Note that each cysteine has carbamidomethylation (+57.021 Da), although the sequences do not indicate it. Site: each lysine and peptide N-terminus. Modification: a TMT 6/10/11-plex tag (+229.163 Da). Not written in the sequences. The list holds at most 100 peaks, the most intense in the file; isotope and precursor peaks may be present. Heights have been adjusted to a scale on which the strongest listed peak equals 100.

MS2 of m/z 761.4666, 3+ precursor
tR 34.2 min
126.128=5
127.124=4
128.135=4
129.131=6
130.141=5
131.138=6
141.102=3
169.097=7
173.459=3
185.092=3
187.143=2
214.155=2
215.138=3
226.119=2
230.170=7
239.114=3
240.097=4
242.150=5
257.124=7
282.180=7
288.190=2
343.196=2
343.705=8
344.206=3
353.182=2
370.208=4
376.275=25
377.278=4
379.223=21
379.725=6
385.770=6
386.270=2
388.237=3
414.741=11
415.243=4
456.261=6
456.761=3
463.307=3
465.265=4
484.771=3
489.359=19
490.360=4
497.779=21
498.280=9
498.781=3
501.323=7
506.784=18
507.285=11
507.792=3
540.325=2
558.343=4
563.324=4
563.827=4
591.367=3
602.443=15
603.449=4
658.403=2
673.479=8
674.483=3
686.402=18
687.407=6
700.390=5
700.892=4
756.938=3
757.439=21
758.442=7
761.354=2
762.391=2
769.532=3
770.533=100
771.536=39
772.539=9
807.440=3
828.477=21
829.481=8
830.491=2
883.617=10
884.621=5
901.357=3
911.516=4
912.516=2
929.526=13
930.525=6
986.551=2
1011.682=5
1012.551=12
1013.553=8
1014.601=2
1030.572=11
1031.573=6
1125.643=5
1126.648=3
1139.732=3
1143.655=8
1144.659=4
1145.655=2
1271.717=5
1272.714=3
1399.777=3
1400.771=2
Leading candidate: SALGQAATTLQQLPALIK (0.99)
Molecular formula: C97[13C]8H182N24[15N]2O29 | Calculated monoisotopic mass: 2281.3775 Da | Precursor mass error: +0.2 ppm | Intensity explained: 70% | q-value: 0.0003 | Measured neutral mass: 2281.378 Da | Order not fixed by the main ion series: S1-A2
Peak assignments:
- tag reporter, 126.128
- tag reporter, 127.124
- tag reporter, 128.135
- tag reporter, 129.131
- tag reporter, 130.141
- tag reporter, 131.138
- internal PA-CO, 141.102
- internal PA, 169.097
- internal TL-CO, 187.143
- internal LQ-CO, 214.155
- internal TL, 215.138
- whole tag, 230.170
- internal LQ, 242.150
- internal QQ, 257.124
- internal LPA, 282.180
- internal TLQ, 343.196
- internal LQQ, 370.208
- y1, 376.275
- y1 M+1, 377.278
- y5 2+, 385.770
- y5 2+ M+1, 386.270
- b2, 388.237
- y2, 489.359
- y2 M+1, 490.360
- b3, 501.323
- b4, 558.343
- y3, 602.443
- y3 M+1, 603.449
- a5, 658.403
- y4, 673.479
- y4 M+1, 674.483
- b5, 686.402
- b5 M+1, 687.407
- b6, 757.439
- b6 M+1, 758.442
- y5, 770.533
- y5 M+1, 771.536
- y5 M+2, 772.539
- b7, 828.477
- b7 M+1, 829.481
- b7 M+2, 830.491
- y6, 883.617
- y6 M+1, 884.621
- b8-H2O, 911.516
- b8-H2O M+1, 912.516
- b8, 929.526
- b8 M+1, 930.525
- y7, 1011.682
- b9, 1030.572
- b9 M+1, 1031.573
- b10-H2O, 1125.643
- b10-H2O M+1, 1126.648
- y8, 1139.732
- b10, 1143.655
- b10 M+1, 1144.659
- b10 M+2, 1145.655
- b11, 1271.717
- b11 M+1, 1272.714
- b12, 1399.777
- b12 M+1, 1400.771

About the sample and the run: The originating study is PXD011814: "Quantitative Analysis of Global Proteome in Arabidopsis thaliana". The sample was sourced from Arabidopsis thaliana. Conditions of this sample: material: seedling. The peptides come from proteins digested with trypsin. Fragmentation by HCD; spectra measured on Q Exactive.